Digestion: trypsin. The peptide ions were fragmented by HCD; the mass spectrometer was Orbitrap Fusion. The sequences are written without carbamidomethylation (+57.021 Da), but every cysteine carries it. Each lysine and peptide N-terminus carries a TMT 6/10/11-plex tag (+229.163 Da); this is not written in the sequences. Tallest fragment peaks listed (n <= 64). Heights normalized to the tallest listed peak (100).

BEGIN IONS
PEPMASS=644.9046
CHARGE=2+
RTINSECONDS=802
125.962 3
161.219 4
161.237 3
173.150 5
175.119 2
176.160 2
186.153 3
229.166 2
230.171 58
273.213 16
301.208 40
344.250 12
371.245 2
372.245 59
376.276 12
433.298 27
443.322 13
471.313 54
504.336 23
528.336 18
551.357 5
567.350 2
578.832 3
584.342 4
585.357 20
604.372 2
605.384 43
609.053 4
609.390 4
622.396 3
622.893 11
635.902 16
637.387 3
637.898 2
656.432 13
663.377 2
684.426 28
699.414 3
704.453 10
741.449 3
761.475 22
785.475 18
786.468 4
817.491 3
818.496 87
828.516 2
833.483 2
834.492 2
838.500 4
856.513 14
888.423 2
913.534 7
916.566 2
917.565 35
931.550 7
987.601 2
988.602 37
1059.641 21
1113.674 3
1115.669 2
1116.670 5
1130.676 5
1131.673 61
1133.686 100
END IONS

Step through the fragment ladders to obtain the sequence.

Precursor record: m/z 644.9046 | charge 2+ | neutral mass 1287.795 Da.

Take water plus a proton (19.018) as the start and read the y series from the C-terminus:
y1 376.276: +357.258 = K(+229.16)
y2 433.298: +57.022 = G
y3 504.336: +71.038 = A
y4 605.384: +101.048 = T
y5 704.453: +99.069 = V
y6 761.475: +57.022 = G
y7 818.496: +57.021 = G
y8 917.565: +99.069 = V
y9 988.602: +71.037 = A
Last y -> MH+ (whole peptide): 300.20 = A with the terminal +229.16

b ions read from the N-terminal end; the starting point is a proton (1.007):
b1 301.208: +300.201 = A with the terminal +229.16
b2 372.245: +71.037 = A
b3 471.313: +99.068 = V
b4 528.336: +57.023 = G
b5 585.357: +57.021 = G
b6 684.426: +99.069 = V
b7 785.475: +101.049 = T
b8 856.513: +71.038 = A
b9 913.534: +57.021 = G
Remaining mass between the last b ion and MH+ - H2O: 357.26 = K(+229.16)

So the match is AAVGGVTAGK, and its mass works out to 1287.792 Da.

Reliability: high
Fragment matches:
- whole tag, 230.171
- a_1, 273.213
- b_1, 301.208
- a_2, 344.250
- b_2, 372.245
- y_1, 376.276
- y_2, 433.298
- a_3, 443.322
- b_3, 471.313
- y_3, 504.336
- b_4, 528.336
- b_5-H2O, 567.350
- b_5, 585.357
- y_4, 605.384
- p-H2O++, 635.902
- a_6, 656.432
- b_6, 684.426
- y_5, 704.453
- y_6, 761.475
- b_7, 785.475
- y_7, 818.496
- a_8, 828.516
- b_8-H2O, 838.500
- b_8, 856.513
- b_9, 913.534
- y_8, 917.565
- y_9, 988.602